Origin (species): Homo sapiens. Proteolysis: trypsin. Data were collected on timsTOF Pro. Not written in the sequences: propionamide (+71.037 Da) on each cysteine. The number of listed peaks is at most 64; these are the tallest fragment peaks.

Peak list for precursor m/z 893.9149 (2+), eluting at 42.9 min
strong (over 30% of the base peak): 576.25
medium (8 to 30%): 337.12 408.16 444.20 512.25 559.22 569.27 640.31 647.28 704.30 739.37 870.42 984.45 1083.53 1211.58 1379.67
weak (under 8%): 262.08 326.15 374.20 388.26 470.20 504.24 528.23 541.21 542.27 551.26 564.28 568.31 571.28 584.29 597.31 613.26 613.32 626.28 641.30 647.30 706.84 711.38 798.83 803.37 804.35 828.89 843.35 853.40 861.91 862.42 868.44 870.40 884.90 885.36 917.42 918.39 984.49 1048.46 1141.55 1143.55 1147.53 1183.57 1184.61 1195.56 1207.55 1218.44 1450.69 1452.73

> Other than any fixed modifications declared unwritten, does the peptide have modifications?
Yes. Present: oxidation on M18.

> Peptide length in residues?
Number of residues: 19.

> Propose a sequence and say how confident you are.
SGSHTVAVMNVGAPAAGM(+15.99)N
Conf.: 99%

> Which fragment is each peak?
y6 = 576.25, b13 = 1211.58, b11 = 1083.53, y8 = 704.30, y4 = 408.16, b8 = 739.37, b6 = 569.27, y7 = 647.28, y6-CH4SO = 512.25, b7 = 640.31, b15 = 1379.67, y3 = 337.12, internal PAAGM(+15.99) = 444.20, y6-NH3 = 559.22, b9 = 870.42, b10 = 984.45, y9 = 803.37, y11 = 1048.46, b5 = 470.20, p-H2O++ = 884.90, b16 = 1450.69, a8 = 711.38, b11++ = 542.27, y2-H2O = 262.08, y10 = 917.42, y12 = 1147.53, b6-H2O = 551.26

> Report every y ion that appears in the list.
y3, y4, y6, y7, y8, y9, y10, y11 and y12.